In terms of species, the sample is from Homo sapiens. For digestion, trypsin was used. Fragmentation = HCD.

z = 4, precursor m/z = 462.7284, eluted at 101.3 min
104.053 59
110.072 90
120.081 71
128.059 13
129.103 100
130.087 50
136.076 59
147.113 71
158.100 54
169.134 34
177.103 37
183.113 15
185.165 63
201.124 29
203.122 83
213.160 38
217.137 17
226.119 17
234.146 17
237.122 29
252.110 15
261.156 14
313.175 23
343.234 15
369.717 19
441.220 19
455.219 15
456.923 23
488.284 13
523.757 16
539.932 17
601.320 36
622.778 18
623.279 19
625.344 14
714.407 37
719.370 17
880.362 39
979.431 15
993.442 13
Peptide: MVGSRMFADDLHNLNK
Match confidence: good
Chemical formula: C78H126N24O24S2
Calculated mass: 1846.8818 Da
Protein's organism: Homo sapiens
Order not shown by the fragments: M1-V2, G3-D10, N13-L14
Identified fragments:
104.053 59 M immonium
110.072 90 H immonium
120.081 71 F immonium
128.059 13 ?
129.103 100 y1-H2O
130.087 50 y1-NH3
136.076 59 ?
147.113 71 y1
158.100 54 ?
169.134 34 ?
177.103 37 ?
183.113 15 ?
185.165 63 ?
201.124 29 ?
203.122 83 a2
213.160 38 ?
217.137 17 ?
226.119 17 ?
234.146 17 ?
237.122 29 ?
252.110 15 ?
261.156 14 y2
313.175 23 y5 2+
343.234 15 ?
369.717 19 y6 2+
441.220 19 ?
455.219 15 ?
456.923 23 ?
488.284 13 y4
523.757 16 ?
539.932 17 y14 3+
601.320 36 ?
622.778 18 ?
623.279 19 ?
625.344 14 y5
714.407 37 ?
719.370 17 ?
880.362 39 ?
979.431 15 ?
993.442 13 ?